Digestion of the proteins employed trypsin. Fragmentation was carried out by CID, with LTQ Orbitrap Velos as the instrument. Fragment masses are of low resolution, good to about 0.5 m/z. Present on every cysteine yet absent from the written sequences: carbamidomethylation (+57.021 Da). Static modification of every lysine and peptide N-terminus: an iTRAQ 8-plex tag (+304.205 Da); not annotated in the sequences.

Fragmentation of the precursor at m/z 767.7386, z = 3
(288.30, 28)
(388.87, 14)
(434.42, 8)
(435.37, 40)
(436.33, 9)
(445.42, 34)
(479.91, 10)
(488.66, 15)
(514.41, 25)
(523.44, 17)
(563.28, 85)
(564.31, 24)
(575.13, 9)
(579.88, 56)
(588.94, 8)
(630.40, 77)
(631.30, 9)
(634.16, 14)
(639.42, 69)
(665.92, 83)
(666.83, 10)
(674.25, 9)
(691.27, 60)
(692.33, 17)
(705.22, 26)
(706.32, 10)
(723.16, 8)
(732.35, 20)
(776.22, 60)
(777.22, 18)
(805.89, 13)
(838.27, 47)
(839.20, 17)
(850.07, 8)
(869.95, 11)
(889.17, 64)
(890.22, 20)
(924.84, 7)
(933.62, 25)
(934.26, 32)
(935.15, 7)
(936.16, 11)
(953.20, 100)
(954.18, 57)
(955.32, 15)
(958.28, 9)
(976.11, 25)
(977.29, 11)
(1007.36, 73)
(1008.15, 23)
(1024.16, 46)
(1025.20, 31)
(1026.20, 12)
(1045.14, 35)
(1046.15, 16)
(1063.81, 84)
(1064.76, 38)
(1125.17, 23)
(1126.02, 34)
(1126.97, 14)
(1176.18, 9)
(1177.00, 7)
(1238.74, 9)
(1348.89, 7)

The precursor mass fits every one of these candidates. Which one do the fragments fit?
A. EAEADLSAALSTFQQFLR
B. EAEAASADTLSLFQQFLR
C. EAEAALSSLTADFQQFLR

Answer: C (EAEAALSSLTADFQQFLR). b and y ion matches: 11 for A, 10 for B and 19 for C.

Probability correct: 99%
Ion assignments:
288.30,y2
435.37,y3
691.27,y5
838.27,y6
953.20,y7
1024.16,y8
634.16,b3
705.22,b4
776.22,b5
889.17,b6
588.94,b9++
639.42,b10++
732.35,b12++
805.89,b13++
869.95,b14++
1007.36,b16++
1063.81,b17++
674.25,y5-NH3
958.28,b7-H2O
579.88,b9-H2O++
630.40,b10-H2O++
665.92,b11-H2O++
924.84,b15-H2O++
563.28,y4 or y9++
934.26,y17++ or b15++
436.33,y3 M+1
692.33,y5 M+1
706.32,b4 M+1
777.22,b5 M+1
839.20,y6 M+1
890.22,b6 M+1
954.18,y7 M+1
1025.20,y8 M+1